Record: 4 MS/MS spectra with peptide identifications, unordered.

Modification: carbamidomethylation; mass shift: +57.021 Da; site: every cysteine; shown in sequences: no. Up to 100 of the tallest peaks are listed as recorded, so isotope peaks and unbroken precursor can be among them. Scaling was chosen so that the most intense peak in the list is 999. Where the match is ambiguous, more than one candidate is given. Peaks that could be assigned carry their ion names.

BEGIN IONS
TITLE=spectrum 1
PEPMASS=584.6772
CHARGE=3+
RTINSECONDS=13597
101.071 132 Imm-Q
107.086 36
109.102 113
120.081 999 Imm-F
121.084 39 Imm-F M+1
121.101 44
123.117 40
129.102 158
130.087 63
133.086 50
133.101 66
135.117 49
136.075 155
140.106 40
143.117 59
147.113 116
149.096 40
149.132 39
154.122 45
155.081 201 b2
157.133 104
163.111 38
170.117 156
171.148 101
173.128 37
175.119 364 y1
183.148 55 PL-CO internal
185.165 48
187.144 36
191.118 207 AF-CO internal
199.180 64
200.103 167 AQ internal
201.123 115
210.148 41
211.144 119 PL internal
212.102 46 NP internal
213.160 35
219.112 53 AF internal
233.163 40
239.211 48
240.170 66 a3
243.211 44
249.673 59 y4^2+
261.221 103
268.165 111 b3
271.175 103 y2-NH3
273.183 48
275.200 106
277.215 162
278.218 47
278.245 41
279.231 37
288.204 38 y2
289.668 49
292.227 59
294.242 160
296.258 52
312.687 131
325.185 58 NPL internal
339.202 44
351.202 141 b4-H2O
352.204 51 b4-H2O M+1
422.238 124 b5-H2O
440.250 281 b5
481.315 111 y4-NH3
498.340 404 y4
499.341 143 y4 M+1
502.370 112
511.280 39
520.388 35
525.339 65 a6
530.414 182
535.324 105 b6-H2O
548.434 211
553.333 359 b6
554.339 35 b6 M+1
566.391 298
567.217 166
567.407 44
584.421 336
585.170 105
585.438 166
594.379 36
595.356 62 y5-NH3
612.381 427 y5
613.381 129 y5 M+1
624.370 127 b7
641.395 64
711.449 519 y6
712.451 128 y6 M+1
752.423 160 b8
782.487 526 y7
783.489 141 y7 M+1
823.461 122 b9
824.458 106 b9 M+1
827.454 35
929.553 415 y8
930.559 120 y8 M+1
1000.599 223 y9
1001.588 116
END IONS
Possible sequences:
* PGITALAQAFAVNPLLR, 99%

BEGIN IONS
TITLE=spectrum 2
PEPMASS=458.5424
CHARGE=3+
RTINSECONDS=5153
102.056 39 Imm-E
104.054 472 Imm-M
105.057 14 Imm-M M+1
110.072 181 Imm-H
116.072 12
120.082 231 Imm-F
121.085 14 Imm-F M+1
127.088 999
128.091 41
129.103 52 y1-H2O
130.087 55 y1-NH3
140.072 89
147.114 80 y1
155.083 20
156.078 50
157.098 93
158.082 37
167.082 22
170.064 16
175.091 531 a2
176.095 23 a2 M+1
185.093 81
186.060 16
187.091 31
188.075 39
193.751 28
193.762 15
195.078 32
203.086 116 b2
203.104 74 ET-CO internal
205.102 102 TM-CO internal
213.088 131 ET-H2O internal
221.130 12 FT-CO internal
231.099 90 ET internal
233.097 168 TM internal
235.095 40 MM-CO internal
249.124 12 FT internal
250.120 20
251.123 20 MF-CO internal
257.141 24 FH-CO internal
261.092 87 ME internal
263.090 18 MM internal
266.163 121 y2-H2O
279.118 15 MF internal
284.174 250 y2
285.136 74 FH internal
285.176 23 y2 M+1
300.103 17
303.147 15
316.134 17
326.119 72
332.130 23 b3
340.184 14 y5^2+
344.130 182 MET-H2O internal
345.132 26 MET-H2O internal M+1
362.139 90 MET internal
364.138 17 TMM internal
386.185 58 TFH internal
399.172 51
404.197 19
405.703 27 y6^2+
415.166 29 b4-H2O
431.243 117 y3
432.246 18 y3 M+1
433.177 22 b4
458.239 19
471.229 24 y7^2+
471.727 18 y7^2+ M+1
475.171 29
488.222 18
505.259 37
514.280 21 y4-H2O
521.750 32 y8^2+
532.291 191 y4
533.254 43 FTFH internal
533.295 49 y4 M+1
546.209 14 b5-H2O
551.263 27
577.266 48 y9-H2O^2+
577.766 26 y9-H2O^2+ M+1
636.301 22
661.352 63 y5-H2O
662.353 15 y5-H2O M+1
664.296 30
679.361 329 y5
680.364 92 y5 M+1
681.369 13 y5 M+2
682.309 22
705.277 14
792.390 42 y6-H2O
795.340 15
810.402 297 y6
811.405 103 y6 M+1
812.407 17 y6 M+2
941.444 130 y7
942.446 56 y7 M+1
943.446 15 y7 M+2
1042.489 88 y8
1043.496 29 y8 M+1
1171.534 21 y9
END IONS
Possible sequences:
* AMETMMFTFHK, 99%

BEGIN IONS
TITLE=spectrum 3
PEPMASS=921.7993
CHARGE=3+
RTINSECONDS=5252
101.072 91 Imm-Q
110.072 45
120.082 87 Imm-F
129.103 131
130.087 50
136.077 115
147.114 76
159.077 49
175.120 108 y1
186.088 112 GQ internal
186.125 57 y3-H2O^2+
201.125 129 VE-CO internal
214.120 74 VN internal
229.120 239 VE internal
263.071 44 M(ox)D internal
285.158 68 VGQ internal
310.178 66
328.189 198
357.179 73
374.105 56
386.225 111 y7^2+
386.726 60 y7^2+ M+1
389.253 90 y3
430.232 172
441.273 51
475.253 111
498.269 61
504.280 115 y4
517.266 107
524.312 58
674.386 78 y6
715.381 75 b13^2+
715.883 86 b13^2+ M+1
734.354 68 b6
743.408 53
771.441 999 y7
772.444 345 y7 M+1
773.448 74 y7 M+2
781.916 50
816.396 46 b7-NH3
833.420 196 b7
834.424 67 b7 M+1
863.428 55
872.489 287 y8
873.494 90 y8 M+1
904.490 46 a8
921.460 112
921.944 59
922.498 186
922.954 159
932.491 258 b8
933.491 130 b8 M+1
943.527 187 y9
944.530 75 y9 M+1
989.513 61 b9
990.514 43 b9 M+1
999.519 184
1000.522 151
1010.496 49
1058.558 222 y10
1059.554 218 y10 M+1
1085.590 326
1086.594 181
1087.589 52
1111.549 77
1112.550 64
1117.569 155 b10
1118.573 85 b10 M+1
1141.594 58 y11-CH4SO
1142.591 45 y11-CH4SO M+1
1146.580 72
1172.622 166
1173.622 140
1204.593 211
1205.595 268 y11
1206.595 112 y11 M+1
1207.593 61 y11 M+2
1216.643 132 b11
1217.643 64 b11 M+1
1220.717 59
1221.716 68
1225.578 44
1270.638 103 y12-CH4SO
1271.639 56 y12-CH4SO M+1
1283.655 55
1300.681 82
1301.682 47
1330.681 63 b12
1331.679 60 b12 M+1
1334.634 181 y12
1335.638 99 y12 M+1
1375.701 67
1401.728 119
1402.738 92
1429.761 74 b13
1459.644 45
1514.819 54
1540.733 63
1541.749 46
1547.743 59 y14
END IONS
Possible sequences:
* KEFSNQVVGQVNVEM(ox)DATPGIDLTR, 99%

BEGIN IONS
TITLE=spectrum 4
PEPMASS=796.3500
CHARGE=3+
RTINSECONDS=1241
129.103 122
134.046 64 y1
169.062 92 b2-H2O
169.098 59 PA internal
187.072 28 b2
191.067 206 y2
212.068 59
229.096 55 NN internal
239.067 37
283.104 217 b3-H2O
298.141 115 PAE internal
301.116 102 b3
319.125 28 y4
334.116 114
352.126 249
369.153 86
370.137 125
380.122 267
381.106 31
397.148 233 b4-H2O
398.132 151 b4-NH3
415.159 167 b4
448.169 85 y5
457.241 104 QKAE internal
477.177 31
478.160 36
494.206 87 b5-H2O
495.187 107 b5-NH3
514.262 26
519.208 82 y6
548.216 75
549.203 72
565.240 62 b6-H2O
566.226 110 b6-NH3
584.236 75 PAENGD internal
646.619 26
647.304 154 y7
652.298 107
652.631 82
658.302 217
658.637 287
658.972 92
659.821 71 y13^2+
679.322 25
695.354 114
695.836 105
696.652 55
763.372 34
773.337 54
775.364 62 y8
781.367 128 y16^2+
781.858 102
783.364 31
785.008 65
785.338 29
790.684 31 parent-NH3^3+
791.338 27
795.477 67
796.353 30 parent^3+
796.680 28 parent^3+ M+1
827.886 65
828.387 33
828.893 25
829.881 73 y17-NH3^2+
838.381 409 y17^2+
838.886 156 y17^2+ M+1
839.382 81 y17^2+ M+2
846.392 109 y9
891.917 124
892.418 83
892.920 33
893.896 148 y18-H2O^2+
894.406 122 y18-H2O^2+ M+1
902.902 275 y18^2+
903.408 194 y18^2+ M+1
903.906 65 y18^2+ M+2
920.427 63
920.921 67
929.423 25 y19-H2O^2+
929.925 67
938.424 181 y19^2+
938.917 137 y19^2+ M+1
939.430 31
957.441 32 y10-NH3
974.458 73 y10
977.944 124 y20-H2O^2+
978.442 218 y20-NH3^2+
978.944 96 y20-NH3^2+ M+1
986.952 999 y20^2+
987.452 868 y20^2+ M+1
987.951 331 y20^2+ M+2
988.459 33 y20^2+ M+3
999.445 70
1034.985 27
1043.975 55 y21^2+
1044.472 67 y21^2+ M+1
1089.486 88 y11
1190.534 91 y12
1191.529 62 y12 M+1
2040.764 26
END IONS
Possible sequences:
* EGNNPAENGDAKTDQAQKAEGAGD, 99%

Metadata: In terms of species, the sample is from Homo sapiens. Frag. method: HCD.